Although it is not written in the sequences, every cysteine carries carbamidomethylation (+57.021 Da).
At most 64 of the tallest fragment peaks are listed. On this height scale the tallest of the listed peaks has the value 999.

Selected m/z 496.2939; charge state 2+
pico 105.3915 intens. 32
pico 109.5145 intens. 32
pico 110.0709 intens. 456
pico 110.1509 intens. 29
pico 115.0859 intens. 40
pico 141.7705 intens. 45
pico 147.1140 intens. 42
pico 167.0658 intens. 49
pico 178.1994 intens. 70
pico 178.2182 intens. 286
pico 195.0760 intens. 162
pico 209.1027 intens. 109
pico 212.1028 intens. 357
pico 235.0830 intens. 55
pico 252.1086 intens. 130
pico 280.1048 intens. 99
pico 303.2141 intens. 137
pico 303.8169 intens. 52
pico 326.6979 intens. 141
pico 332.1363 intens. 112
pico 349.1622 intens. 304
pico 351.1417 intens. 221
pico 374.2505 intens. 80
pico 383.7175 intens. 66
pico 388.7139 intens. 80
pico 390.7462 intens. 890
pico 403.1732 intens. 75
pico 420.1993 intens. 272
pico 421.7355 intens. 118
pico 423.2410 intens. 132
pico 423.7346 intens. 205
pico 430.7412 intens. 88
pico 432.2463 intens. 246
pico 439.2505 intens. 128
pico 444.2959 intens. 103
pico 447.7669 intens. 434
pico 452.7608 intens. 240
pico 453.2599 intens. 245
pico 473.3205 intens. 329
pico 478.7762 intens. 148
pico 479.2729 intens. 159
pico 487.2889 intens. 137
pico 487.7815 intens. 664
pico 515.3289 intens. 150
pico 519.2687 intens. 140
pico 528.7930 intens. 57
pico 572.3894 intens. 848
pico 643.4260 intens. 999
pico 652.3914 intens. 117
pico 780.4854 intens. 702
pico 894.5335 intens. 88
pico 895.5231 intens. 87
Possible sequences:
  PNHAVVARK, probability 0.99
Calculated mass: 990.5723 Da
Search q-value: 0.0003
Residues the ladder does not order: none
Ions assigned:
643.4260: y6
390.7462: y7^2+
572.3894: y5
780.4854: y7
487.7815: precursor-NH3^2+
110.0709: imm H
447.7669: y8^2+
212.1028: b2
473.3205: y4
349.1622: b3
420.1993: b4
195.0760: b2-NH3
519.2687: b5
487.2889: precursor-H2O^2+
303.2141: y2
423.2410: b8^2+
252.1086: NH internal
439.2505: y8-NH3^2+
332.1363: b3-NH3
209.1027: HA internal
894.5335: y8
374.2505: y3
403.1732: b4-NH3
147.1140: y1

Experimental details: The sample originates from Macaca mulatta. Sample conditions: material: depleted plasma; health: cortical injury of primary motor cortex; time: 14 days after injury (before second infusion). Proteins were digested with trypsin. Mass spectrometer Orbitrap Fusion Lumos, fragmentation HCD.